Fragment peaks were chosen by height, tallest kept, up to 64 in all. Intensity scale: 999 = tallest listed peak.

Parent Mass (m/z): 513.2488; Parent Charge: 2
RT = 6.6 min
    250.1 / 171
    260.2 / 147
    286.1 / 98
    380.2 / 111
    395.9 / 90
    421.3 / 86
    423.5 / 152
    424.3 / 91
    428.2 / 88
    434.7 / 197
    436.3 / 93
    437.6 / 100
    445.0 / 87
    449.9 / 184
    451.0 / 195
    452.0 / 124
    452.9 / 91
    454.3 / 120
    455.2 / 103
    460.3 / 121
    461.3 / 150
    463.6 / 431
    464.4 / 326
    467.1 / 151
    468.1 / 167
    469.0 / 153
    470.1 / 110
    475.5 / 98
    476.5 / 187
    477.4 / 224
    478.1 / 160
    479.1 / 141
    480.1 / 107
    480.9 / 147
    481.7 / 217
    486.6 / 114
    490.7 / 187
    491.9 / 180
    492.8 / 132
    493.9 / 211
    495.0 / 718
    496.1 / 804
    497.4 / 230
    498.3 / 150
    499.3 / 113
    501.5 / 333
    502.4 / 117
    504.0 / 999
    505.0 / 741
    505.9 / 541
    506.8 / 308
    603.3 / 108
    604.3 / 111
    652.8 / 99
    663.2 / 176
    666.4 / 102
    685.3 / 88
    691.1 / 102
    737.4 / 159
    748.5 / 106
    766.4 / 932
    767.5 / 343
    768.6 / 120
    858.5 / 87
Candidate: VC(cam)YVYHGK - 95%
Mods: carbamidomethylation on C2; Monoisotopic mass: 1024.4800 Da; Matched intensity: 15%; Protein: Ribosomal_protein_l35a_-_putative (LINF_100005600, A0A6L0XP56); Position in protein: 75-82; Organism: Leishmania infantum; Measured neutral mass: 1024.483 Da; Order not shown by the fragments: V4-Y5, H6-K8
Ion assignments:
m/z 603.3: y5
m/z 766.4: y6
m/z 463.6: y7²⁺
m/z 260.2: b2
m/z 685.3: b5
m/z 767.5: y6 isotope

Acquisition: organism=Leishmania infantum. The sample was digested using trypsin. Fragmentation by CID; spectra measured on LTQ Orbitrap Velos. Expect fragment mass errors of up to 0.5 m/z.